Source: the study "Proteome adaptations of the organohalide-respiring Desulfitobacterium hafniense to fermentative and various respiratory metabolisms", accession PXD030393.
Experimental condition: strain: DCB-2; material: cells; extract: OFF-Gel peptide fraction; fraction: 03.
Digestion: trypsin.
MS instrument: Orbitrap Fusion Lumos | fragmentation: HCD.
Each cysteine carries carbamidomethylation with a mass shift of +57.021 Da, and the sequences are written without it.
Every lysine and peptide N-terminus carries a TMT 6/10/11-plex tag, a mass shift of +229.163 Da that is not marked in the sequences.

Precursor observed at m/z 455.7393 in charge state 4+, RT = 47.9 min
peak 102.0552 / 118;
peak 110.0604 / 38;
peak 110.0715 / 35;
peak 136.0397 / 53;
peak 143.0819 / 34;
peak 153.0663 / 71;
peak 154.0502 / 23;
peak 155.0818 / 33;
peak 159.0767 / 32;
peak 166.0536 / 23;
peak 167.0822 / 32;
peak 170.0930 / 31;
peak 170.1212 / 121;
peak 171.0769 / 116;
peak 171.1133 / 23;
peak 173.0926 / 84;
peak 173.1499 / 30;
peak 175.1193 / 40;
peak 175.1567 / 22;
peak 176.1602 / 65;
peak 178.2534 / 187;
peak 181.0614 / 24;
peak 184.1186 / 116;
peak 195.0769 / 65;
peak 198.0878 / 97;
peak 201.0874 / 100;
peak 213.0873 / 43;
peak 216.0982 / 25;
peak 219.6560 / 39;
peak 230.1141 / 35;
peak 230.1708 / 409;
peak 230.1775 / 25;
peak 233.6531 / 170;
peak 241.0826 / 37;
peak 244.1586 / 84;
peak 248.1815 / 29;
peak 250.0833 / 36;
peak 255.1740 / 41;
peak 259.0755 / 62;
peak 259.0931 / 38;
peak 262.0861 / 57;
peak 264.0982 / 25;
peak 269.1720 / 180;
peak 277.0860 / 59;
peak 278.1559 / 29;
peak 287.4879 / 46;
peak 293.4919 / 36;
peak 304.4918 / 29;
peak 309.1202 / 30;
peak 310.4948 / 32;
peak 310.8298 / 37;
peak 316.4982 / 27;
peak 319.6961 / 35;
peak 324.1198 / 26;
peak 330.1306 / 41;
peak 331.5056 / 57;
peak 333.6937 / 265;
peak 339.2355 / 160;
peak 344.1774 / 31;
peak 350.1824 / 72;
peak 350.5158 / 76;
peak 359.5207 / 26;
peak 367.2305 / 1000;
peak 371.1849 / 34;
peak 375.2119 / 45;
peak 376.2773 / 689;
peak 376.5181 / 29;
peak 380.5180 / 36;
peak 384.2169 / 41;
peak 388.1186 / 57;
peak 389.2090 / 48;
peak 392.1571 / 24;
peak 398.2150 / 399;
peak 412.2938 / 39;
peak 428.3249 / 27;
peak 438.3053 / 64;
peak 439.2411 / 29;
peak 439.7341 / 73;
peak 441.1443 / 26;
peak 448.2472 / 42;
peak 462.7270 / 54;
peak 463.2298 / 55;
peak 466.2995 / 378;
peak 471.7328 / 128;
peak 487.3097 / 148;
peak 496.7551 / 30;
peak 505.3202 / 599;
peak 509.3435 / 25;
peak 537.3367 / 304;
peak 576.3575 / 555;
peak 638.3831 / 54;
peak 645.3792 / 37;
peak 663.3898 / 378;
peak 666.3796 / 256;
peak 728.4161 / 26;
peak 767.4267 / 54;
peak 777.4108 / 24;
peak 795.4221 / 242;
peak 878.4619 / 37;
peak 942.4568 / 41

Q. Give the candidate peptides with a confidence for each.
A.
1. HVAEEM[Oxidation]NTSAEK [0.99]

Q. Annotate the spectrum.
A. 102.0552 is imm. E, 110.0715 is imm. H, 159.0767 is int. SA, 171.1133 is int. VA, 173.0926 is int. AE-CO, 184.1186 is b1 2+, 198.0878 is int. NT-H2O, 201.0874 is int. AE, 216.0982 is int. NT, 230.1708 is intact tag, 233.6531 is b2 2+, 241.0826 is int. EE-H2O, 244.1586 is y2-H2O 2+, 259.0755 is int. EM[Oxidation]-H2O, 259.0931 is int. EE, 262.0861 is int. M[Oxidation]N, 269.1720 is b3 2+, 277.0860 is int. EM[Oxidation], 330.1306 is int. AEE, 333.6937 is b4 2+, 339.2355 is a1, 367.2305 is b1, 376.2773 is y1, 389.2090 is b5-H2O 2+, 398.2150 is b5 2+, 438.3053 is a2, 462.7270 is b6-H2O 2+, 463.2298 is b6-H2O 2+ 13C, 466.2995 is b2, 471.7328 is b6 2+, 487.3097 is y2-H2O, 505.3202 is y2, 509.3435 is a3, 537.3367 is b3, 576.3575 is y3, 638.3831 is a4, 645.3792 is y4-H2O, 663.3898 is y4, 666.3796 is b4, 767.4267 is a5, 777.4108 is b5-H2O, 795.4221 is b5, 878.4619 is b6-CH4SO, 942.4568 is b6

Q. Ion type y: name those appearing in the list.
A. y1, y2, y3 and y4.

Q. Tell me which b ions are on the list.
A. b1, b2, b3, b4, b5 and b6.

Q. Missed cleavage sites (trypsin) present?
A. None were missed.

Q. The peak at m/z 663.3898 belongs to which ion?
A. m/z 663.3898 is assigned as y4, that is, the last 4 residues (SAEK), charge 1+.